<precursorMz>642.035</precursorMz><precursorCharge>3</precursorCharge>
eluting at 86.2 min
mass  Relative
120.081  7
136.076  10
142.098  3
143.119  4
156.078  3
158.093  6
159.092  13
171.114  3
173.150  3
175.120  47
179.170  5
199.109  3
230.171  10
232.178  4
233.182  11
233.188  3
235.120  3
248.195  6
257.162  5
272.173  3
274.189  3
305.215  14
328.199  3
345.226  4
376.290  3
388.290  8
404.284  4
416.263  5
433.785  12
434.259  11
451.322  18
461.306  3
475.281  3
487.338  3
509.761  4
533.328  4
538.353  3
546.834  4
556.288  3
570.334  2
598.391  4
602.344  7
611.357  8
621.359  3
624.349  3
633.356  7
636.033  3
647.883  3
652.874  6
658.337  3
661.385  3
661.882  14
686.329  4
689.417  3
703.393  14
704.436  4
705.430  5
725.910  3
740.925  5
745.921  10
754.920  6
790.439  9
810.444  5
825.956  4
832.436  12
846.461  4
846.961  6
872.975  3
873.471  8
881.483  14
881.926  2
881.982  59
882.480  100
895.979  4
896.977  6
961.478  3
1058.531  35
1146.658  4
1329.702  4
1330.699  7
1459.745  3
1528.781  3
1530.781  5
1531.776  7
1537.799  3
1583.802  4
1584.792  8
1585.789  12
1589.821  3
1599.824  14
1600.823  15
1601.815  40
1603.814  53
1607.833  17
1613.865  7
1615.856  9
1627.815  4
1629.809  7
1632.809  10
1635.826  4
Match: [TMTpro]-EK[TMTpro]PEETWAAVR, 99%
Calculated mass: 1923.0711 Da
Share of listed intensity explained: 28%
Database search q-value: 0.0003
Protein's organism: Mus musculus
Precursor neutral mass: 1923.083 Da
Fragment annotation: {"y1": 175.12, "y2": 274.19, "y3": 345.23, "y4": 416.26, "y5": 602.34, "y6": 703.39, "y7": 832.44, "y8": 961.48, "y9": 1058.53, "y10++": 745.92, "b1": 434.26, "b2++": 433.79, "b4++": 546.83, "b5++": 611.36, "b6++": 661.88, "b7++": 754.92, "b8++": 790.44, "b9++": 825.96, "y1-NH3": 158.09, "y2-NH3": 257.16, "y3-NH3": 328.20, "b6-H2O++": 652.87, "prec-H2O+++": 636.03, "Imm-W": 159.09, "whole tag": 305.22}

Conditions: Sample source (organism): Mus musculus. Recorded for this sample: run type: fraction series; material: hippocampus; fraction: 40. Cleavage enzyme: trypsin. Recorded with HCD fragmentation (instrument: Orbitrap Exploris 480).